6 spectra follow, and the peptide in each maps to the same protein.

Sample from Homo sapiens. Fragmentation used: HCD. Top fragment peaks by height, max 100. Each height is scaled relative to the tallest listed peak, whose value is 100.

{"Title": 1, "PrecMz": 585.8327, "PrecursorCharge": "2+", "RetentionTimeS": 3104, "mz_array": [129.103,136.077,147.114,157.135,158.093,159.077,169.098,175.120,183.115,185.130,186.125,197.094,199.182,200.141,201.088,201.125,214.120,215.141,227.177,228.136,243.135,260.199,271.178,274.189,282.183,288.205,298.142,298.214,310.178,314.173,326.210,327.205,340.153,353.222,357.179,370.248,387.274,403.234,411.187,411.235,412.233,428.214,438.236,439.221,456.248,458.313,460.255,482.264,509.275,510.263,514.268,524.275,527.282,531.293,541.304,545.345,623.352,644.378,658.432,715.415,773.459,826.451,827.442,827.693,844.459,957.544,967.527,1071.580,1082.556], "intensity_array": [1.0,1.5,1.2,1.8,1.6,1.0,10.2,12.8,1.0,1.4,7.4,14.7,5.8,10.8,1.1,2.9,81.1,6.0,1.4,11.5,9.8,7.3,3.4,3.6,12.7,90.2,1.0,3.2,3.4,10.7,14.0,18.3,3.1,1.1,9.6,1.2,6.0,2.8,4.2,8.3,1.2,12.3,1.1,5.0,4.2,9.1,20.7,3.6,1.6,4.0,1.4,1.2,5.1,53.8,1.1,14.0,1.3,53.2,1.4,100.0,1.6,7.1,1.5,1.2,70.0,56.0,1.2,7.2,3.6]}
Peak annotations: 175.120 = y1 +R, 288.205 = y2 +L, 403.234 = y3 +D, 460.255 = y4 +G, 531.293 = y5 +A, 644.378 = y6 +I, 715.415 = y7 +A, 844.459 = y8 +E, 957.544 = y9 +L, 1071.580 = y10 +N, 214.120 = b2 +VN, 327.205 = b3 +L, 456.248 = b4 +E, 527.282 = b5 +A, 158.093 = y1-NH3, 271.178 = y2-NH3, 514.268 = y5-NH3, 826.451 = y8-H2O, 197.094 = b2-NH3, 310.178 = b3-NH3, 438.236 = b4-H2O, 439.221 = b4-NH3, 509.275 = b5-H2O, 510.263 = b5-NH3, 186.125 = a2, 157.135 = internal AI-CO, 185.130 = internal AI, 200.141 = internal NL-CO, 201.088 = internal EA, 215.141 = internal LE-CO, 228.136 = internal NL, 243.135 = internal LE, 314.173 = internal LEA, 357.179 = internal NLE, 428.214 = internal NLEA
Proposed peptide: VNLEAIAGDLR
Certainty: confident, 99%

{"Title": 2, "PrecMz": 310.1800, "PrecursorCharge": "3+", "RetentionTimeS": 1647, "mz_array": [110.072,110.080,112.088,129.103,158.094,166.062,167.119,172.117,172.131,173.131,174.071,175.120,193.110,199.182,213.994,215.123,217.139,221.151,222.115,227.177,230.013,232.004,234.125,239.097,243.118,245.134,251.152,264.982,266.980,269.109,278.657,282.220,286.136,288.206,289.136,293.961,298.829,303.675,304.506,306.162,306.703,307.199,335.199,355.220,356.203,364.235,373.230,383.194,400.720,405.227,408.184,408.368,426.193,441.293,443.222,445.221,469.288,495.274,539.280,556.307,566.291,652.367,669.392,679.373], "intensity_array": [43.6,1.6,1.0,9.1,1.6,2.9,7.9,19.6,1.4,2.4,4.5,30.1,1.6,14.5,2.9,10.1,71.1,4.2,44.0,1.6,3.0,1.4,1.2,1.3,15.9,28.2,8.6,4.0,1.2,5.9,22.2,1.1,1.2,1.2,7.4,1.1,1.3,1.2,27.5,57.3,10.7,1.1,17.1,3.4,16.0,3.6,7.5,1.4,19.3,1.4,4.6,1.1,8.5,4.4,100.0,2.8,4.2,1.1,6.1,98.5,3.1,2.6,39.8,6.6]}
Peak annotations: 175.120 = y1 +R, 306.162 = y2 +M, 443.222 = y3 +H, 222.115 = y3(2+), 556.307 = y4 +I, 278.657 = y4(2+), 669.392 = y5 +L, 335.199 = y5(2+), 400.720 = y6(2+) +M, 373.230 = b3 +KML, 158.094 = y1-NH3, 289.136 = y2-NH3, 426.193 = y3-NH3, 539.280 = y4-NH3, 652.367 = y5-NH3, 243.118 = b2-NH3, 355.220 = b3-H2O, 356.203 = b3-NH3, 469.288 = b4-NH3, 303.675 = b5-NH3(2+), 304.506 = p-NH3(3+), 199.182 = internal LI-CO, 217.139 = internal ML-CO, 227.177 = internal LI, 245.134 = internal ML, 251.152 = internal IH, 269.109 = internal HM, 364.235 = internal LIH, 110.072 = Imm-H, 112.088 = Imm-R-NH3
Proposed peptide: KMLIHMR
Certainty: confident, 99%

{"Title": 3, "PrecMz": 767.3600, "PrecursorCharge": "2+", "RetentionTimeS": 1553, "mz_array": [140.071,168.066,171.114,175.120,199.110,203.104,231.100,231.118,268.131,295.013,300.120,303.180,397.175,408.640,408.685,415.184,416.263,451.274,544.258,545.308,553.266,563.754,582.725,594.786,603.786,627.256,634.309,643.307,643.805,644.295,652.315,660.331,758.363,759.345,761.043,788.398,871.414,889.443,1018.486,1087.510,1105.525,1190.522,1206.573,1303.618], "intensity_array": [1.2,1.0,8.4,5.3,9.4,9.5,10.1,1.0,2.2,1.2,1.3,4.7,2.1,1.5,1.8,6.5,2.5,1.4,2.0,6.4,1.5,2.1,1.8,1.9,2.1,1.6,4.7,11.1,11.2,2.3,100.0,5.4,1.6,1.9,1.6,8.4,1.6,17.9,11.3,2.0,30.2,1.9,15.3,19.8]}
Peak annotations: 175.120 = y1 +R, 303.180 = y2 +Q, 416.263 = y3 +L, 545.308 = y4 +E, 660.331 = y5 +D, 788.398 = y6 +Q, 889.443 = y7 +T, 1018.486 = y8 +E, 1105.525 = y9 +S, 553.266 = y9(2+), 1206.573 = y10 +T, 603.786 = y10(2+), 1303.618 = y11 +P, 652.315 = y11(2+), 231.100 = b2 +TE, 643.307 = y5-NH3, 1087.510 = y9-H2O, 544.258 = y9-H2O(2+), 594.786 = y10-H2O(2+), 643.805 = y11-NH3(2+), 203.104 = a2, 758.363 = p-H2O(2+), 171.114 = internal PT-CO, 199.110 = internal PT, 415.184 = internal EPTS, 644.295 = internal PTSETQ
Proposed peptide: TEPTSETQDELQR
Certainty: confident, 99%

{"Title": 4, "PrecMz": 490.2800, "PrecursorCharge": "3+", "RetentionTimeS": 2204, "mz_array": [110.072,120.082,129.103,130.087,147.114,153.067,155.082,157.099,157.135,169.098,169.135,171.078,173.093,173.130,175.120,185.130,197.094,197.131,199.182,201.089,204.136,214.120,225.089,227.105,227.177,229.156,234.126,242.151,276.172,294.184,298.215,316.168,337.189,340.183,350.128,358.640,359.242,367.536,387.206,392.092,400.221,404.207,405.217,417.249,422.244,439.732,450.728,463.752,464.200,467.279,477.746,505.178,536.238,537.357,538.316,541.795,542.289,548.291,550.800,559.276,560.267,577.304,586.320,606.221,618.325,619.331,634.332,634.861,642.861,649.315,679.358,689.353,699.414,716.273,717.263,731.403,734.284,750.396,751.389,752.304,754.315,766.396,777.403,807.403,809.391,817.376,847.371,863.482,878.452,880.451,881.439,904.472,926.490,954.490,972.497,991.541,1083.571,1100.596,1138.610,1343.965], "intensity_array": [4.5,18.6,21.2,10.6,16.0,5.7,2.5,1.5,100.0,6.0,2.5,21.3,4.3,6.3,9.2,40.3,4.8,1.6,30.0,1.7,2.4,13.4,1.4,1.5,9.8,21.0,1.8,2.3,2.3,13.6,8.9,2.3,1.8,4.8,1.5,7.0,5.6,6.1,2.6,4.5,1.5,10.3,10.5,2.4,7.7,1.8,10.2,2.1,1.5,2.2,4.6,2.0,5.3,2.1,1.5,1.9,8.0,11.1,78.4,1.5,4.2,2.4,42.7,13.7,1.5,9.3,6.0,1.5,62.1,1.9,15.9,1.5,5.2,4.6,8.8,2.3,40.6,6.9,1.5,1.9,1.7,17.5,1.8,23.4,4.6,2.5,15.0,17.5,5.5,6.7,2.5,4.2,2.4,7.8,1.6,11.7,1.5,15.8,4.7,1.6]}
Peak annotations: 147.114 = y1 +K, 294.184 = y2 +F, 422.244 = y3 +Q, 904.472 = y7, 1100.596 = y9 +PV, 550.800 = y9(2+), 586.320 = y10(2+) +A, 642.861 = y11(2+) +L, 185.130 = b2 +AI, 298.215 = b3 +L, 129.103 = y1-H2O, 130.087 = y1-NH3, 276.172 = y2-H2O, 405.217 = y3-NH3, 1083.571 = y9-NH3, 541.795 = y9-H2O(2+), 542.289 = y9-NH3(2+), 157.135 = a2, 169.098 = internal AP, 169.135 = internal PV-CO, 197.131 = internal PV, 199.182 = internal IL-CO, 227.177 = internal IL, 467.279 = internal PVRN, 679.358 = internal PVRNPD, 120.082 = Imm-F
Proposed peptide: AILAPVRNPDQFK
Certainty: fairly confident, 90%

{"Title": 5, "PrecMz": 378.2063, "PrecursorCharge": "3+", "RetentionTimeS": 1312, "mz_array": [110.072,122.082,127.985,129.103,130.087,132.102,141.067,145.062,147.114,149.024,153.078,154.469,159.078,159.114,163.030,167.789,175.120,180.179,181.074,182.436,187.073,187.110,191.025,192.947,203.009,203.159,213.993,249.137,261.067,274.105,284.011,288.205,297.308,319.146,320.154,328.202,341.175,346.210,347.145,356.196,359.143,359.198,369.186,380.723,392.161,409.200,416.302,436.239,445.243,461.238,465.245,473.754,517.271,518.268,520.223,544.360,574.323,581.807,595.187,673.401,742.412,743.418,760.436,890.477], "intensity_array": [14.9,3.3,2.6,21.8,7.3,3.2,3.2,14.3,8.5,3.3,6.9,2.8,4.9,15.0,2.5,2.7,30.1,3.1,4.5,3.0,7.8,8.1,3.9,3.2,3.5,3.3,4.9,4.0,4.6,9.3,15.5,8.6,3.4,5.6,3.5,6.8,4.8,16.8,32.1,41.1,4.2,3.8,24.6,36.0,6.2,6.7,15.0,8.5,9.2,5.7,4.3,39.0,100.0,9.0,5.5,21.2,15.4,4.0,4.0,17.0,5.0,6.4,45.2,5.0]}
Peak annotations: 175.120 = y1 +R, 288.205 = y2 +L, 416.302 = y3 +K, 544.360 = y4 +Q, 673.401 = y5 +E, 760.436 = y6 +S, 380.723 = y6(2+), 445.243 = y7(2+) +E, 473.754 = y8(2+) +G, 517.271 = y9(2+) +S, 187.110 = b2 +VS, 328.202 = y5-H2O(2+), 436.239 = y7-H2O(2+), 465.245 = y8-NH3(2+), 159.114 = a2, 145.062 = internal SG, 159.078 = internal GE-CO, 187.073 = internal GE, 274.105 = internal SGE
Proposed peptide: VSGESEQKLR
Certainty: confident, 99%

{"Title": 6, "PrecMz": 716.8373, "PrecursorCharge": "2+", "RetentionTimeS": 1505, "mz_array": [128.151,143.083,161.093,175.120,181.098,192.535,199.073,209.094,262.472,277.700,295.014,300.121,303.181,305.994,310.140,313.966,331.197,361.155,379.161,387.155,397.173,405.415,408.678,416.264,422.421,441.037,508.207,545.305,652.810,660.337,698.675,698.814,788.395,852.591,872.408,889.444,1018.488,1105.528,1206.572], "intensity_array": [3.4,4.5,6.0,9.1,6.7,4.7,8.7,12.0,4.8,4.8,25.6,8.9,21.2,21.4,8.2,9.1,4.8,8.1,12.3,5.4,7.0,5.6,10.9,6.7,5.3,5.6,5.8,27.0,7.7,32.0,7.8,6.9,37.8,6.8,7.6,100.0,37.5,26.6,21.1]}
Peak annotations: 175.120 = y1 +R, 303.181 = y2 +Q, 416.264 = y3 +L, 545.305 = y4 +E, 660.337 = y5 +D, 788.395 = y6 +Q, 889.444 = y7 +T, 1018.488 = y8 +E, 1105.528 = y9 +S, 1206.572 = y10 +T, 209.094 = b2-H2O, 310.140 = b3-H2O, 397.173 = b4-H2O
Proposed peptide: EPTSETQDELQR
Certainty: confident, 99%

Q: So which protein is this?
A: Nuclear valosin-containing protein-like (NVL, O15381).

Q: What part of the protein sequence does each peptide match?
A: KMLIHMR (279-285), VSGESEQKLR (338-347), TEPTSETQDELQR (518-530), EPTSETQDELQR (519-530), AILAPVRNPDQFK (596-608), VNLEAIAGDLR (774-784).

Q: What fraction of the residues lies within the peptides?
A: 54 of its 856 residues (6%).